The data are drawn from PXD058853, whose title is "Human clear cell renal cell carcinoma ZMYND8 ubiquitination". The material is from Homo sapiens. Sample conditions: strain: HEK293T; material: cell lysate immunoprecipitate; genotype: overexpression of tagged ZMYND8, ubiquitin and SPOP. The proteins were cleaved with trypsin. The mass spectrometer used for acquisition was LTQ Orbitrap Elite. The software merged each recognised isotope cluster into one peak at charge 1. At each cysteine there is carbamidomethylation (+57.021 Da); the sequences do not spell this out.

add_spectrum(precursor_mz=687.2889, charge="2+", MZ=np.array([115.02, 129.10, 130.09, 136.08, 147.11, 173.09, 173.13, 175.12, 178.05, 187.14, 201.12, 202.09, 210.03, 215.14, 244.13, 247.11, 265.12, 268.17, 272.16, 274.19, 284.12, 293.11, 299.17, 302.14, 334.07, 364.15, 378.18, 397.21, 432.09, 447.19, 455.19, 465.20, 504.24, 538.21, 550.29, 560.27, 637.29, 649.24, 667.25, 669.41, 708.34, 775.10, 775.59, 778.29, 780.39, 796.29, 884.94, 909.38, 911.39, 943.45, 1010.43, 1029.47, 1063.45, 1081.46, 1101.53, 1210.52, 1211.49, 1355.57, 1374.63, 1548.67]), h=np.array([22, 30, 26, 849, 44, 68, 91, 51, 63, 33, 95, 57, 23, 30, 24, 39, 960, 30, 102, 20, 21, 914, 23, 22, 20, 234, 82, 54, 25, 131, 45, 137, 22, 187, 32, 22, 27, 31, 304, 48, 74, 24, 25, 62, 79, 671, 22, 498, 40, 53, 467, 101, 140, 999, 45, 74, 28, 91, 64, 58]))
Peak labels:
147.11	y1 +K
378.18	y3 +CA
538.21	y4 +C
667.25	y5 +E
796.29	y6 +E
909.38	y7 +L
455.19	y7++
1010.43	y8 +T
1081.46	y9 +A
293.11	b2 +YE
364.15	b3 +A
465.20	b4 +T
129.10	y1-H2O
130.09	y1-NH3
201.12	y2-NH3
649.24	y5-H2O
778.29	y6-H2O
1063.45	y9-H2O
447.19	b4-H2O
560.27	b5-H2O
265.12	a2
173.09	int AT
187.14	int TL-CO
215.14	int TL
284.12	int EAT-H2O
302.14	int EAT
136.08	imm(Y)
Possible sequences:
- YEATLEECCAK (high, 99%)
Modified residues: only the fixed ones | Formula: C56H88N14O22S2 | Calculated mass: 1372.5639 Da | Matched intensity: 82% | Backbone bonds with an ion: 8 of 10 | From protein: Albumin (ALB, P02769) | Protein positions: 376-386 | Specificity: one end was not made by the enzyme | Stretches of unproven order: Y1-E2, C9-A10